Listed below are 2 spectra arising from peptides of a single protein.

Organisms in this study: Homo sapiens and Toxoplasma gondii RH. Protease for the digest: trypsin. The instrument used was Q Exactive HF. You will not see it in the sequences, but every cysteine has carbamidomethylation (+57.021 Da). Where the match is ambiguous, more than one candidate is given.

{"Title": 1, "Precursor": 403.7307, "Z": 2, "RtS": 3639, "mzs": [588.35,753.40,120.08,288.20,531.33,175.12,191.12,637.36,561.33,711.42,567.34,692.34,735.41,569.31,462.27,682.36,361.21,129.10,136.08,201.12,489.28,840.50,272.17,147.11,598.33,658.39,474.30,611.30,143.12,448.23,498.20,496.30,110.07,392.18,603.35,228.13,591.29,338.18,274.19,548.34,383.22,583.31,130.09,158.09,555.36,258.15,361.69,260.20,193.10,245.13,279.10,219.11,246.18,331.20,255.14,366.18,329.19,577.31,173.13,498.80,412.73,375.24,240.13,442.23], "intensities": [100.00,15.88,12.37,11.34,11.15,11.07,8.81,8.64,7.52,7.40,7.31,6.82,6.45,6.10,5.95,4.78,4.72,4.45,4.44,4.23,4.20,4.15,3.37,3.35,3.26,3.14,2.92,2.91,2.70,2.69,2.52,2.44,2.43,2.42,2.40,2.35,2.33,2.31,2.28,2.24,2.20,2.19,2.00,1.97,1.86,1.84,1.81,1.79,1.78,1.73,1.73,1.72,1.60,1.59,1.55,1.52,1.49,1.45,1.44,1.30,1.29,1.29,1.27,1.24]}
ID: AFGGLVSR (prob. 0.99)
Peak annotations:
175.12,y1
361.21,y3
474.30,y4
531.33,y5
588.35,y6
735.41,y7
219.11,b2
158.09,y1-NH3
245.13,y2-NH3
191.12,a2
228.13,int(GGL)
120.08,immonium F

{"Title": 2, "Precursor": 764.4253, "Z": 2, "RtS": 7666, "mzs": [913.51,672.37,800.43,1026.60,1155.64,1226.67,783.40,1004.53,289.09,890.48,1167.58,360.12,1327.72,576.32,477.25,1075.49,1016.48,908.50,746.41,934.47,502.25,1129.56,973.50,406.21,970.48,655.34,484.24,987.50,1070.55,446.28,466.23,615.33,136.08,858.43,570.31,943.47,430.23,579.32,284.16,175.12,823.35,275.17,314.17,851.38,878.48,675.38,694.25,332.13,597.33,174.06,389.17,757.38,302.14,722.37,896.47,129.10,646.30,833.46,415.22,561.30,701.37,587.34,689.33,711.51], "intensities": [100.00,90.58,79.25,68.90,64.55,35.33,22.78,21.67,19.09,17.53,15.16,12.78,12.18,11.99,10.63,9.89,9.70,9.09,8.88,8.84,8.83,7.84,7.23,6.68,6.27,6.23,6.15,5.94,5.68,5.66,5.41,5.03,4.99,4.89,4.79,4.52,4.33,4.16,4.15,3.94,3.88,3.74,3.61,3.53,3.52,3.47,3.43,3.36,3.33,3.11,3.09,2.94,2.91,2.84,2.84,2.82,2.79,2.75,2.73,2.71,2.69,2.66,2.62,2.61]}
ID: LSTAELIQPEALSR (prob. 0.99)
Peak annotations:
175.12,y1
446.28,y4
672.37,y6
800.43,y7
913.51,y8
1026.60,y9
1155.64,y10
1226.67,y11
1327.72,y12
502.25,b5
615.33,b6
655.34,y6-NH3
783.40,y7-NH3
284.16,b3-H2O
484.24,b5-H2O
597.33,b6-H2O
587.34,a6
302.14,int(TAE)
314.17,int(AEL)
389.17,int(STAE)
415.22,int(TAEL)

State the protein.
Acyl-CoA thioester hydrolase, putative (BN1205_080980, A0A125YI82, Toxoplasma gondii).

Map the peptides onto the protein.
LSTAELIQPEALSR (366-379), AFGGLVSR (383-390).

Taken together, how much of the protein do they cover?
That is 22 of 516 residues, so 4%.